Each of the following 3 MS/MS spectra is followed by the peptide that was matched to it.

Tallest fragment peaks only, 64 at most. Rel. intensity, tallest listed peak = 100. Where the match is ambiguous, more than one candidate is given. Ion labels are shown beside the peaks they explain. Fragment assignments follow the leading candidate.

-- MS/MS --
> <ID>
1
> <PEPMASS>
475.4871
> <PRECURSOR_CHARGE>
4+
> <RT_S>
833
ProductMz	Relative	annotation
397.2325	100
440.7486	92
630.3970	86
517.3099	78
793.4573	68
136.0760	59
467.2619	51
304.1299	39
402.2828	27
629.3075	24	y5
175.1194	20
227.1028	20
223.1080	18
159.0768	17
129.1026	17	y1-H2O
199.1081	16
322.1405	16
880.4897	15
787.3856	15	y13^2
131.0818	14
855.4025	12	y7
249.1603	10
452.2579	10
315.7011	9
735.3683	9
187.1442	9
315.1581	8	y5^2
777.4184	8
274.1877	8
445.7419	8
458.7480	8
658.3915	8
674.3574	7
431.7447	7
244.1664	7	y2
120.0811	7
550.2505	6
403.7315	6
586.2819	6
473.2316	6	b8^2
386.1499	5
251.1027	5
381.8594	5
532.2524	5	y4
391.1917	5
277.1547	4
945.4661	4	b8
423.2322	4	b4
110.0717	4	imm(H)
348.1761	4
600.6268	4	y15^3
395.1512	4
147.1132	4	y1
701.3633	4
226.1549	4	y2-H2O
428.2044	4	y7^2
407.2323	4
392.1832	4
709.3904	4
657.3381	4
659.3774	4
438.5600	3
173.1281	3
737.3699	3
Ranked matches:
1. VPEPC[+57.0215]HPKVPEPC[+57.0215]QPK [good]
Precursor error: +0.7 ppm
Bonds covered: 9 of 15

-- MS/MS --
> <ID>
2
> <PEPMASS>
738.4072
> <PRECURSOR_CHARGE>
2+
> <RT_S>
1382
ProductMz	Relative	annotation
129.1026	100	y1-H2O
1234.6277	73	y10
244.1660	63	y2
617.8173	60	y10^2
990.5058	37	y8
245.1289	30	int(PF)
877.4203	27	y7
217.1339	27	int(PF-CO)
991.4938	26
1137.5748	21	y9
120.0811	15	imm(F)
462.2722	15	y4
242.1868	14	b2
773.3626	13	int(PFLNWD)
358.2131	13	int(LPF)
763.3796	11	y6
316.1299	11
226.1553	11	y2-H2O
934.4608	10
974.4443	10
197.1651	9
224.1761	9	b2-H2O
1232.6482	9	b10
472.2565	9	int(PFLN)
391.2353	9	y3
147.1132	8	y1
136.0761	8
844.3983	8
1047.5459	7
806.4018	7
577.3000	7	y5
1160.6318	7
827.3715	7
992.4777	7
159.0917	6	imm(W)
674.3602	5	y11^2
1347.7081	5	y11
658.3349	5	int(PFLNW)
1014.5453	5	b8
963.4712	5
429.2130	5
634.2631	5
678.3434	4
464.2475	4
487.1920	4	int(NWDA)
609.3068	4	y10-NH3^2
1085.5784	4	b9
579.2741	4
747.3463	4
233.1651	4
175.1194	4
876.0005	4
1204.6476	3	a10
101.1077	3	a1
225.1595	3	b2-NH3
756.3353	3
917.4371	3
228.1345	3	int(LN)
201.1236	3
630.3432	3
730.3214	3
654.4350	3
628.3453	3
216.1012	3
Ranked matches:
1. KLPFLNWDAFPK [firm]
Precursor error: +1.7 ppm
Bonds covered: 11 of 11
Probably co-isolated: WELLQQVDTSTR [z=2] - 175.1194: y1, 316.1299: b2, 429.2130: b3, 464.2475: y4, 579.2741: y5, 678.3434: y6, 806.4018: y7, 934.4608: y8, 1047.5459: y9, 1160.6318: y10

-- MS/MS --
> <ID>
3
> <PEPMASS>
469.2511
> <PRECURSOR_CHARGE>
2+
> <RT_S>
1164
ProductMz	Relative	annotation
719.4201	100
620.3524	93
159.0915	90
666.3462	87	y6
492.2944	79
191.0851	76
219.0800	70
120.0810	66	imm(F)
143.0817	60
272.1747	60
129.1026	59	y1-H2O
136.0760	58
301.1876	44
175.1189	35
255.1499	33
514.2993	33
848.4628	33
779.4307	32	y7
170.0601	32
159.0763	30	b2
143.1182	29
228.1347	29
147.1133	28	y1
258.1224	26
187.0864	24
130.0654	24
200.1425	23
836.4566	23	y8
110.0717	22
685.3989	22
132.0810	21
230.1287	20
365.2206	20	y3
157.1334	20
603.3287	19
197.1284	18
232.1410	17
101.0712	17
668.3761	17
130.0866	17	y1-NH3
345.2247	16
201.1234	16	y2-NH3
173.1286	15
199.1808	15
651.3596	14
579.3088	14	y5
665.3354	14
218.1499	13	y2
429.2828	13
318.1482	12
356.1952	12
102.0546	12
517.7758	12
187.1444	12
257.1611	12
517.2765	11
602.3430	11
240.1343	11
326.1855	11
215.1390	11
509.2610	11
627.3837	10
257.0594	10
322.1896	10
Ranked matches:
1. TGISDVFAK [good]
Precursor error: -4.3 ppm
Bonds covered: 7 of 8
Probably co-isolated: SMVQFIGR [z=2] - 175.1189: y1, 219.0800: b2, 232.1410: y2, 318.1482: b3, 345.2247: y3, 492.2944: y4, 620.3524: y5, 719.4201: y6

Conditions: The enzyme used for digestion was trypsin. Analysis was carried out on Q Exactive.